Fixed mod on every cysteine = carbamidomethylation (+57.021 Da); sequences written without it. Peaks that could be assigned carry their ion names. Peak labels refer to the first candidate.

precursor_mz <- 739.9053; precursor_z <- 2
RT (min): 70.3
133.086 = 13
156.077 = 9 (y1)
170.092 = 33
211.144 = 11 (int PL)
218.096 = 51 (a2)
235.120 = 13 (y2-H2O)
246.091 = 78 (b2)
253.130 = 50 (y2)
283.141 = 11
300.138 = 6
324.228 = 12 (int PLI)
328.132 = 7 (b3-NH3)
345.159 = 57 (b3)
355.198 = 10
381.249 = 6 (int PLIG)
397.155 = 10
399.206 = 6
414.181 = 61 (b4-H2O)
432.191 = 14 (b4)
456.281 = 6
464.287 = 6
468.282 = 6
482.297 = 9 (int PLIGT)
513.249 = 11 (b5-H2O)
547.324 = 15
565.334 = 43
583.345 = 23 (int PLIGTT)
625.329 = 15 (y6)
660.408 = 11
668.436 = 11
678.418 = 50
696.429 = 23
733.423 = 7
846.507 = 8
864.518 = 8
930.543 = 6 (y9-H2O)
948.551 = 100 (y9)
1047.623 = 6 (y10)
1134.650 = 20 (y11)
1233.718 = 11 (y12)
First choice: NMVSVPLIGTTIPH
Reliability: very strong
Chemical formula: C66H111N17O19S; Theoretical neutral mass: 1477.7963 Da; Intensity explained: 67%; Backbone bonds with an ion: 7 of 13; Measured neutral mass: 1477.796 Da; Stretches of unproven order: N1-M2, P6-I8, G9-I12

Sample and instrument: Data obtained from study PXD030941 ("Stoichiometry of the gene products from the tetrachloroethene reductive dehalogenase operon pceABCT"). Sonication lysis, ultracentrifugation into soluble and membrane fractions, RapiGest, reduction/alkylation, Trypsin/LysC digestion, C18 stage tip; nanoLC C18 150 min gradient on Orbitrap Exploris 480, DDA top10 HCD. The proteins had been digested by trypsin. Source instrument: Orbitrap Exploris 480.